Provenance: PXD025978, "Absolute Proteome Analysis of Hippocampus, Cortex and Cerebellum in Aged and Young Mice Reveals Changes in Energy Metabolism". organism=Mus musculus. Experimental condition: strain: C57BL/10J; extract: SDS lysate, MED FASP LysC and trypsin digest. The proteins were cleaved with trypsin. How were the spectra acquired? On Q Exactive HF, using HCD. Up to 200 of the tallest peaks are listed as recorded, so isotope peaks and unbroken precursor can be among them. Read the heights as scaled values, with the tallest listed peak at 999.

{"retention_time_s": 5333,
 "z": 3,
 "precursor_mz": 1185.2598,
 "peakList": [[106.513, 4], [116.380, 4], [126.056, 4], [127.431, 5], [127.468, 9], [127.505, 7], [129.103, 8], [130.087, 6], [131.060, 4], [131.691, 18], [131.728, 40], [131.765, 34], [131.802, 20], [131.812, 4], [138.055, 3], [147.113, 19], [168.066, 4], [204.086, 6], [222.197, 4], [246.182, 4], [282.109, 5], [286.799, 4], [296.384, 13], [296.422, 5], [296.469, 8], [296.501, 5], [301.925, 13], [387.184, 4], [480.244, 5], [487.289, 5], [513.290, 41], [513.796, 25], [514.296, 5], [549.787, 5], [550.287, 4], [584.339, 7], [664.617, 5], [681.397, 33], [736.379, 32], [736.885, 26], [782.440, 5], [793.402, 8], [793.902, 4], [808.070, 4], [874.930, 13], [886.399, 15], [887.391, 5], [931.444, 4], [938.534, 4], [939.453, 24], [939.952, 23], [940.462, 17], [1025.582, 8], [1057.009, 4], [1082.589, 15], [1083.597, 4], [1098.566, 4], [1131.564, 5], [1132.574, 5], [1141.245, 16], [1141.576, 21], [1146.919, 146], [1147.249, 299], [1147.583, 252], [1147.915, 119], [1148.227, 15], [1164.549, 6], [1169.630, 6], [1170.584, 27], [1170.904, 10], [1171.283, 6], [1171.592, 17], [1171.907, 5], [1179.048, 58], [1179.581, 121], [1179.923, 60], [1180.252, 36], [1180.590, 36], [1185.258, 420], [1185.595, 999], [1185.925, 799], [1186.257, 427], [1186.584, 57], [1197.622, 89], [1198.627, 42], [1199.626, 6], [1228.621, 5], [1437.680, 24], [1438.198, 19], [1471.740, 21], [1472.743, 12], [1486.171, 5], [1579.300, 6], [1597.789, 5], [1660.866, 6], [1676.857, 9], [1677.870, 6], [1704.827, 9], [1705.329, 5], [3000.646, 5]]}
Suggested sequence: DPSVTQVTRNVPPGLDEYNPFSDSRTPPPGSVK (0.90)
Mods: none
Elemental formula: C155H241N43O53
Precursor error: +2.6 ppm
Bond coverage: 15 of 32
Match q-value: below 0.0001
Source protein: Secretory carrier-associated membrane protein 1 (Scamp1, Q8K021)
Residues: 20-52
Measured neutral mass: 3552.758 Da
What each peak is: 129.103 y1-18, 130.087 y1-17, 147.113 y1, 246.182 y2, 282.109 b3-18, 480.244 int(PPGLD), 487.289 y5, 513.290 y10^2+, 513.796 y10^2+ isotope, 514.296 y10^2+ 2nd isotope, 549.787 b10^2+, 550.287 b10^2+ isotope, 584.339 y6, 681.397 y7, 736.379 y14^2+, 736.885 y14^2+ isotope, 782.440 y8, 793.402 y15^2+, 793.902 y15^2+ isotope, 874.930 y16^2+, 938.534 y9, 939.453 y17^2+, 939.952 y17^2+ isotope, 1025.582 y10, 1098.566 b10, 1146.919 y32^3+, 1147.249 y32^3+ isotope, 1147.583 y32^3+ 2nd isotope, 1147.915 y32^3+ 3rd isotope, 1169.630 a11, 1170.584 y22-17^2+, 1179.581 parent-17^3+, 1179.923 parent-17^3+ isotope, 1180.252 parent-17^3+ 2nd isotope, 1180.590 parent-17^3+ 3rd isotope, 1185.258 parent^3+, 1185.595 parent^3+ isotope, 1185.925 parent^3+ 2nd isotope, 1186.257 parent^3+ 3rd isotope, 1197.622 b11, 1198.627 b11 isotope, 1199.626 b11 2nd isotope, 1228.621 y23^2+, 1471.740 y14, 1472.743 y14 isotope, 1676.857 b16, 1677.870 b16 isotope